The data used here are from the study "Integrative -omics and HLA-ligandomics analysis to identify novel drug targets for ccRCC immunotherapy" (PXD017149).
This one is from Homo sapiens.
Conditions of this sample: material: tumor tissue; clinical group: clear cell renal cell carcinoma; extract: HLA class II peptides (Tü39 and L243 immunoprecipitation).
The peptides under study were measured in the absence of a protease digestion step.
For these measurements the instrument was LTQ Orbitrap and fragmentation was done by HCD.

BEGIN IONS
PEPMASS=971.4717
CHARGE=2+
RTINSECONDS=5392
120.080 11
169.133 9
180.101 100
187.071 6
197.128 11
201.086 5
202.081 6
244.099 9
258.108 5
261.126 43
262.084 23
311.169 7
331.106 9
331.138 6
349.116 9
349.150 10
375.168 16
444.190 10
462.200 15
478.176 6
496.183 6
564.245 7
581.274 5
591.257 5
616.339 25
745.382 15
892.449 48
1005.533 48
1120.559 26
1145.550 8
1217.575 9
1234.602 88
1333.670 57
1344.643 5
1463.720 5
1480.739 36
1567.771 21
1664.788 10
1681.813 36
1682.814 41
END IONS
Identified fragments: 616.339 [y6], 745.382 [y7 +E], 892.449 [y8 +F], 1005.533 [y9 +I], 1120.559 [y10 +D], 1234.602 [y11 +N], 1333.670 [y12 +V], 1480.739 [y13 +F], 1567.771 [y14 +S], 1681.813 [y15 +N], 261.126 [b2 +IM[+15.9949]], 375.168 [b3 +N], 462.200 [b4 +S], 201.086 [y2-18], 258.108 [y3-18], 1217.575 [y11-17], 1463.720 [y13-17], 1664.788 [y15-17], 197.128 [b2-64], 311.169 [b3-64], 444.190 [b4-18], 591.257 [b5-18], 187.071 [int(GE)], 202.081 [int(NS)], 262.084 [int(M[+15.9949]N)], 331.106 [int(M[+15.9949]NS-18)], 331.138 [int(NSF-18)], 349.116 [int(M[+15.9949]NS)], 349.150 [int(NSF)], 496.183 [int(M[+15.9949]NSF)], 120.080 [imm F], 1682.814 [y15 isotope]
Peptide: IM[+15.9949]NSFVNDIFERIAGEA
Confidence: confident, 99%
Lower-ranked matches: -
Matched intensity: 82%
Bonds covered: 10 of 16